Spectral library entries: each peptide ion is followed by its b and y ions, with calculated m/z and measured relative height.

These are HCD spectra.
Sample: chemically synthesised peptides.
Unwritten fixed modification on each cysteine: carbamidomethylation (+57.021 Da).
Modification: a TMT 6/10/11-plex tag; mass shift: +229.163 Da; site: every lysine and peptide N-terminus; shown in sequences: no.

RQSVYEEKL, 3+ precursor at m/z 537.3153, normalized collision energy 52
```text
132.102  0.08 "y1"
193.639  0.39 "b1 2+"
257.669  0.25 "b2 2+"
301.185  0.74 "b3 2+"
350.719  0.23 "b4 2+"
386.271  1.00 "b1"
432.250  0.21 "b5 2+"
489.360  0.59 "y2"
496.772  0.21 "b6 2+"
514.330  0.11 "b2"
561.293  0.07 "b7 2+"
601.362  0.31 "b3"
618.402  0.30 "y3"
700.430  0.20 "b4"
747.445  0.20 "y4"
863.494  0.11 "b5"
910.508  0.07 "y5"
992.536  0.13 "b6"
1121.579  0.08 "b7"
```

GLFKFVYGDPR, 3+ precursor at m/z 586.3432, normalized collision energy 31
```text
175.119  0.05 "y1"
272.172  0.69 "y2"
526.339  0.02 "b5 2+"
575.873  0.04 "b6 2+"
657.405  0.02 "b7 2+"
685.915  0.01 "b8 2+"
743.429  1.00 "b9 2+"
```

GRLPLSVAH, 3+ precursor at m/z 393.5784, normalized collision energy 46
```text
156.077  1.00 "y1"
222.150  0.29 "b2 2+"
227.114  0.12 "y2"
278.692  0.04 "b3 2+"
287.192  0.08 "b1"
327.218  0.07 "b4 2+"
383.760  0.04 "b5 2+"
413.214  0.02 "y4"
427.276  0.12 "b6 2+"
443.293  0.07 "b2"
556.377  0.02 "b3"
653.430  0.04 "b4"
766.514  0.04 "b5"
853.546  0.03 "b6"
```

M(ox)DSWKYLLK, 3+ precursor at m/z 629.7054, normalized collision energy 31
```text
376.276  0.25 "y1"
377.206  0.06 "b1"
489.360  0.30 "y2"
492.233  0.26 "b2"
561.805  0.15 "b5 2+"
561.886  0.16 "y5 2+"
602.444  0.16 "y3"
643.336  0.16 "b6 2+"
654.926  0.14 "y6 2+"
698.442  1.00 "y7 2+"
699.878  0.18 "b7 2+"
755.955  0.30 "y8 2+"
765.507  0.23 "y4"
```

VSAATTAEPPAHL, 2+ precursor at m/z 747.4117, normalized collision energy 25
```text
269.161  0.27 "y2"
329.239  0.07 "b1"
340.198  0.02 "y3"
416.271  0.03 "b2"
437.251  0.06 "y4"
487.308  0.03 "b3"
534.303  1.00 "y5"
558.345  0.05 "b4"
659.393  0.05 "b5"
681.864  0.55 "b12 2+"
760.440  0.05 "b6"
831.477  0.11 "b7"
960.520  0.97 "b8"
1057.573  0.03 "b9"
1165.585  0.03 "y12"
1225.663  0.14 "b11"
```